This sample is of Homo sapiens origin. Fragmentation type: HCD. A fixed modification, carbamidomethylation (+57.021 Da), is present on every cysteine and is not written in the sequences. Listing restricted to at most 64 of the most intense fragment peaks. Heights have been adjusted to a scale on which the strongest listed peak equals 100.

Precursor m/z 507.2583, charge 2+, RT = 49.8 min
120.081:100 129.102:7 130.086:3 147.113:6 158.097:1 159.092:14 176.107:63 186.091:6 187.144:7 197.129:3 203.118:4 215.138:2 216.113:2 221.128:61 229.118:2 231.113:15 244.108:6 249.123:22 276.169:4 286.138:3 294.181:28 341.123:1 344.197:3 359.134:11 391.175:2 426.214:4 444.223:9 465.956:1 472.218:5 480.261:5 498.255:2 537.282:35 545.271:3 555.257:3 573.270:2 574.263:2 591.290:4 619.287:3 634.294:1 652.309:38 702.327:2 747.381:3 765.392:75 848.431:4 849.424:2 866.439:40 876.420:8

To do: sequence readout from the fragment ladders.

The 2+ precursor ion, m/z 507.2583, has neutral mass 1012.502 Da.

y series read C-terminus first; origin at water plus a proton (19.018):
y1 147.113: +128.095 = K
y2 294.181: +147.068 = F
y3 480.261: +186.080 = W
y4 537.282: +57.021 = G
y5 652.309: +115.027 = D
y6 765.392: +113.083 = L/I
y7 866.439: +101.047 = T
Mass difference, last y ion to MH+: 147.07 = F

The matched peptide is FTLDGWFK, calculated mass 1012.502 Da. The mass differences alone cannot distinguish L from I.

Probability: 0.99
Identified fragments: 120.081 F immonium, 765.392 y6, 221.128 a2, 866.439 y7, 652.309 y5, 537.282 y4, 294.181 y2, 249.123 b2, 231.113 b2-H2O, 159.092 W immonium, 359.134 internal DGW, 187.144 internal TL-CO, 129.102 y1-H2O, 147.113 y1, 244.108 internal GW, 472.218 internal LDGW, 480.261 y3, 276.169 y2-H2O, 848.431 y7-H2O, 130.086 y1-NH3, 344.197 b3-H2O, 197.129 internal TL-H2O, 286.138 internal LDG, 747.381 y6-H2O, 498.255 precursor-H2O(2+), 215.138 internal TL, 229.118 internal LD, 702.327 b6-H2O, 391.175 internal GWF, 216.113 internal GW-CO, 634.294 y5-H2O